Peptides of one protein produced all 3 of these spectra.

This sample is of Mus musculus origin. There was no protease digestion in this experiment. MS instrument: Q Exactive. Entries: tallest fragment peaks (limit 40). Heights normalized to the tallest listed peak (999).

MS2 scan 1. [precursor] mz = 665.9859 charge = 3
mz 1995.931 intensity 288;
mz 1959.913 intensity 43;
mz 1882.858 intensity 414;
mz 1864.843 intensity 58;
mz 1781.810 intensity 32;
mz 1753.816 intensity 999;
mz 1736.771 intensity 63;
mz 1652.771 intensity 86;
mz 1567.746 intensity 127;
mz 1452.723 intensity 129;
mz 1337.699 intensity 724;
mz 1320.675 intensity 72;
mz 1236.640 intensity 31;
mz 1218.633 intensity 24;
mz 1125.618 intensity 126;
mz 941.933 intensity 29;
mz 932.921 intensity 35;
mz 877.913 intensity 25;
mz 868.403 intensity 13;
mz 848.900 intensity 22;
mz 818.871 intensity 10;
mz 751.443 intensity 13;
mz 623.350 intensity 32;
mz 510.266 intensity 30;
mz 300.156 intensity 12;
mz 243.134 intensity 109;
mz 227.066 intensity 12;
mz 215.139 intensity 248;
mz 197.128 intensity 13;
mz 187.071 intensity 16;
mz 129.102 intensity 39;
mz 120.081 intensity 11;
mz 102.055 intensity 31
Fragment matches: 510.266 is y4, 623.350 is y5 +L, 751.443 is y6 +K, 1125.618 is y9 +RSM, 1337.699 is y11 +PD, 1452.723 is y12 +D, 1567.746 is y13 +D, 848.900 is y14++ +E, 1753.816 is y15 +G, 1882.858 is y16 +E, 941.933 is y16++, 243.134 is b2 +LE, 300.156 is b3 +G, 102.055 is y1-H2O, 1320.675 is y11-NH3, 868.403 is y15-H2O++, 1864.843 is y16-H2O, 932.921 is y16-H2O++, 215.139 is a2, 1995.931 is precursor, 187.071 is int. EG, 120.081 is imm F
Best match: LEGEDDPDRSMKLSFRT
Confidence in the match: 0.99
Competing matches: -

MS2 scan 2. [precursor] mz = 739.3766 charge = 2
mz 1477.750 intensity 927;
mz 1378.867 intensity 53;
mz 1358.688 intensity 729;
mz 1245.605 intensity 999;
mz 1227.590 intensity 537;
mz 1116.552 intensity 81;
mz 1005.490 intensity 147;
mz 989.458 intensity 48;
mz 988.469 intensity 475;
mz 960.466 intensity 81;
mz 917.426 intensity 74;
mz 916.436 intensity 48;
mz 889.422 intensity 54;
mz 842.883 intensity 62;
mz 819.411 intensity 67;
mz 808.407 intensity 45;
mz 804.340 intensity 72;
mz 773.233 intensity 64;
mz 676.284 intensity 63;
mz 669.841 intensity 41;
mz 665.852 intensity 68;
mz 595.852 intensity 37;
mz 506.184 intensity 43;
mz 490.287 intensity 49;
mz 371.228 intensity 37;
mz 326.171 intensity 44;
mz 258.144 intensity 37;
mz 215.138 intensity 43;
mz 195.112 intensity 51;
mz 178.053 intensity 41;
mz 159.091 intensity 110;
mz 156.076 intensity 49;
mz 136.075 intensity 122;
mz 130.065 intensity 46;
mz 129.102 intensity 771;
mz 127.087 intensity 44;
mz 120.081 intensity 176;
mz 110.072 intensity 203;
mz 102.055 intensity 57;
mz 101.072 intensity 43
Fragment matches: 490.287 is y4, 676.284 is b5, 804.340 is b6 +Q, 917.426 is b7 +L, 988.469 is b8 +A, 1116.552 is b9 +K, 1245.605 is b10 +E, 1358.688 is b11 +L, 102.055 is y1-H2O, 215.138 is y2-H2O, 1227.590 is b10-H2O, 960.466 is a8, 1477.750 is precursor, 258.144 is int. KE, 371.228 is int. KEL, 101.072 is imm Q, 159.091 is imm W
Best match: WSRMDQLAKELT
Confidence in the match: 0.99
Competing matches: -

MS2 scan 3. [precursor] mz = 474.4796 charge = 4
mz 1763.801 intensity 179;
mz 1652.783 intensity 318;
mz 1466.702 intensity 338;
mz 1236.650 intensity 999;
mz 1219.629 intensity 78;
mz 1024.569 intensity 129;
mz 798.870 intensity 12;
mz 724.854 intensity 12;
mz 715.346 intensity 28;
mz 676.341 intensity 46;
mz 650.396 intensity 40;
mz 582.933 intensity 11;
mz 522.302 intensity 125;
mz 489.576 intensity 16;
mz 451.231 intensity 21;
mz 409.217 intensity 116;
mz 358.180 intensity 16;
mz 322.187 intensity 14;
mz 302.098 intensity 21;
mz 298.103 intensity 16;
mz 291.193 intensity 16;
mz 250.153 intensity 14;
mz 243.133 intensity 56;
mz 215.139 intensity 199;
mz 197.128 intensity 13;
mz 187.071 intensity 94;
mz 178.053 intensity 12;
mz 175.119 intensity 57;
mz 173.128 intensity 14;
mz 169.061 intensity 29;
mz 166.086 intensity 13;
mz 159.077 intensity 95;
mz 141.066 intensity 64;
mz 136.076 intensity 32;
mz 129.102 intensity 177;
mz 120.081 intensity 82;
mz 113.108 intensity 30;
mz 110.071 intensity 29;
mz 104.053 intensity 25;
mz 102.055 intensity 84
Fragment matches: 175.119 is y1 +R, 322.187 is y2 +F, 409.217 is y3 +S, 522.302 is y4 +L, 650.396 is y5 +K, 1024.569 is y8 +RSM, 1236.650 is y10 +PD, 676.341 is y11++ +D, 451.231 is y11+++, 1466.702 is y12 +D, 489.576 is y12+++, 243.133 is b2 +LE, 1219.629 is y10-NH3, 724.854 is y12-H2O++, 1763.801 is y15-H2O, 215.139 is a2, 159.077 is int. EG-CO, 169.061 is int. EG-H2O, 187.071 is int. EG, 302.098 is int. GED, 102.055 is imm E, 104.053 is imm M, 120.081 is imm F
Best match: LEGEDDPDRSMKLSFR
Confidence in the match: 0.99
Competing matches: -

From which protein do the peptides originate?
Chromogranin-A (Chga, P26339).

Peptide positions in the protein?
WSRMDQLAKELT (358-369), LEGEDDPDRSMKLSFR (374-389), LEGEDDPDRSMKLSFRT (374-390).

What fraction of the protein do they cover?
The peptides include 29 of the 463 residues of the protein (6%).